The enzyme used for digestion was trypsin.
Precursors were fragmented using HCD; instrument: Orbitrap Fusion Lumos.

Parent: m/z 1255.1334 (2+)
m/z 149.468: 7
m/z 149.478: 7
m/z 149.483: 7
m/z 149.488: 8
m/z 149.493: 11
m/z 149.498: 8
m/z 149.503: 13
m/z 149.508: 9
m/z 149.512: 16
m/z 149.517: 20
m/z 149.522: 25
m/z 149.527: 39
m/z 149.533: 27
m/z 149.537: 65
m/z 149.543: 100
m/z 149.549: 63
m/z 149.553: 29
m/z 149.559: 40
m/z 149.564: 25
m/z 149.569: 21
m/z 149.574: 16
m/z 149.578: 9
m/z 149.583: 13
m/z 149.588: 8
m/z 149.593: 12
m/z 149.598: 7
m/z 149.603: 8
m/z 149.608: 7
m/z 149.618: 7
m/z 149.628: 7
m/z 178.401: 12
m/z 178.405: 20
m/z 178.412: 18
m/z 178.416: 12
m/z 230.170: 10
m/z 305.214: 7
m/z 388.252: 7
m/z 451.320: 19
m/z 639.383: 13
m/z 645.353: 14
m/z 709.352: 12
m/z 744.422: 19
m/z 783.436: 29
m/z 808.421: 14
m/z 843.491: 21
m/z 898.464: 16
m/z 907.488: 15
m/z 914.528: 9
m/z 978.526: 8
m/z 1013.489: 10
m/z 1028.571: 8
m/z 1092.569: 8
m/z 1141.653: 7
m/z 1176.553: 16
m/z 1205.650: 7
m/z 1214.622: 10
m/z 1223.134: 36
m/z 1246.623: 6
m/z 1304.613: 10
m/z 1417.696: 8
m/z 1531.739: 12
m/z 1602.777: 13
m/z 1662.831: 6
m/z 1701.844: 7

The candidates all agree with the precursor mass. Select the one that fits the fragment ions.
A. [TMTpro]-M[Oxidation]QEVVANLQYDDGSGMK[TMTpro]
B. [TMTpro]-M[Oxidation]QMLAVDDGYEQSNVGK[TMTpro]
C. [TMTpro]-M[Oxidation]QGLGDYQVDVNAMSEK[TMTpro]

Select A ([TMTpro]-M[Oxidation]QEVVANLQYDDGSGMK[TMTpro]). b and y ions matched: 17 for A, 1 for B and 1 for C.

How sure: 99%
Ion assignments:
451.320	y1
639.383	y3
783.436	y5
898.464	y6
1013.489	y7
1176.553	y8
1304.613	y9
1417.696	y10
1531.739	y11
1602.777	y12
1701.844	y13
709.352	b3
808.421	b4
907.488	b5
978.526	b6
1092.569	b7
1205.650	b8
645.353	b3-CH4SO
744.422	b4-CH4SO
843.491	b5-CH4SO
914.528	b6-CH4SO
1028.571	b7-CH4SO
1141.653	b8-CH4SO
1662.831	b12-CH4SO
1223.134	precursor-CH4SO++
1246.623	precursor-NH3++
305.214	tag ion